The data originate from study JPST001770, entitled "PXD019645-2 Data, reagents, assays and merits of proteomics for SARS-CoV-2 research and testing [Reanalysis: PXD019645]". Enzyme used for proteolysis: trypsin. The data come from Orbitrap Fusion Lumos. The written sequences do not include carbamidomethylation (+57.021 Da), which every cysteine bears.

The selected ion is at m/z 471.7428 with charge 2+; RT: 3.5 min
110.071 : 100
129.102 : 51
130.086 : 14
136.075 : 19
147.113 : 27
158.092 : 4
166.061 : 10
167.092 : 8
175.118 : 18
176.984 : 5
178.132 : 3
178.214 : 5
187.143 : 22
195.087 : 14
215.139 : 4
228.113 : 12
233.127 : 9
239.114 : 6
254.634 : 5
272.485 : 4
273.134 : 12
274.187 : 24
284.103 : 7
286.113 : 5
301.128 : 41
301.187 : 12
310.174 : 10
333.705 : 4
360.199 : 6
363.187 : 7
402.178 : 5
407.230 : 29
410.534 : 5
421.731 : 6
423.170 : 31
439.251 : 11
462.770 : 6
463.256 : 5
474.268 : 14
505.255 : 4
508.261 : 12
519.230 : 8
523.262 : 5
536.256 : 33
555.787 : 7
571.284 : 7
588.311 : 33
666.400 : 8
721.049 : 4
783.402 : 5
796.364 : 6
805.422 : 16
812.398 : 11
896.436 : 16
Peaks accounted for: 110.071 -> imm H, 129.102 -> y(1)-H2O, 130.086 -> y(1)-NH3, 136.075 -> imm Y, 147.113 -> y(1), 167.092 -> a(2), 195.087 -> b(2), 286.113 -> internal GNN, 310.174 -> y(2), 407.230 -> y(3), 423.170 -> b(4), 508.261 -> a(5), 519.230 -> b(5)-NH3, 536.256 -> b(5), 796.364 -> b(7), 805.422 -> y(7)
Shortlist:
- HGNNLPYK (prob. 99%)
Mods: none | Mass error: -0.9 ppm | Measured neutral mass: 941.471 Da | Order not fixed by the main ion series: none